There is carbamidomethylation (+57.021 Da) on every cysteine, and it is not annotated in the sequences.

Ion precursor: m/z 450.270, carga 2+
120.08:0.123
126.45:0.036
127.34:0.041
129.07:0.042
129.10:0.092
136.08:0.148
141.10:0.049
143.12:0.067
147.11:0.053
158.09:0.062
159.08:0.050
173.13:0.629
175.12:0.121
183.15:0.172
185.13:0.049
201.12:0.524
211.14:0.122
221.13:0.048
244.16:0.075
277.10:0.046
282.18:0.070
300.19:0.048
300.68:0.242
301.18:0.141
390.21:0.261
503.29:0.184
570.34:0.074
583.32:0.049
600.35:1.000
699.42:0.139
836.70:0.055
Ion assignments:
  175.12 y1 +R
  390.21 y4 +ASG
  503.29 y5 +I
  600.35 y6 +P
  300.68 y6^2+
  699.42 y7 +V
  201.12 b2 +SI
  300.19 b3 +V
  158.09 y1-17
  583.32 y6-17
  282.18 b3-18
  173.13 a2
  159.08 AS internal
  183.15 PI-28 internal
  185.13 IA internal
  211.14 PI internal
Sequence: SIVPIASGR
Estimated confidence: confident
Modifications: none
Calculated mass: 898.5236 Da
Intensity explained: 77%
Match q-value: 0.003
Protein's organism: Olea europaea

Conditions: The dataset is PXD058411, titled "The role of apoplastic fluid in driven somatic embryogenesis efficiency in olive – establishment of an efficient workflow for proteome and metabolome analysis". Derived from Olea europaea subsp. europaea. The sample: strain: cultivar Galega vulgar, embryogenic line; material: conditioned culture medium (secretome). Proteins were subjected to digestion with trypsin. Measurements were performed with Orbitrap Exploris 240 as the instrument.